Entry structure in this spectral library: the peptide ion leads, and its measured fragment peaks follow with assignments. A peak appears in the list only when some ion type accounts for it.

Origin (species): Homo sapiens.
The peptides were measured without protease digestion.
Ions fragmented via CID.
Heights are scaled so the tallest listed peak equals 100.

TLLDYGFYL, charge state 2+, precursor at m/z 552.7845
295.17	33	y2
443.25	29	b4
499.25	37	y4
606.31	40	b5
662.32	42	y5
810.40	58	b7
973.46	100	b8
Posterior probability: 99%

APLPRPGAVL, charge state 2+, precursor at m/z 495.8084
141.10	1	a2
169.10	7	b2
183.15	2	internal-PL-CO
211.14	4	internal-PL
231.17	3	y2
282.18	14	b3
380.73	1	b8++
411.76	20	y8++
430.26	38	b9++
456.28	9	y5
460.29	15	y9++
535.34	11	b5
578.34	3	internal-PRPGAV
709.44	100	y7
760.45	11	b8
822.52	17	y8
859.52	13	b9
Posterior probability: 99%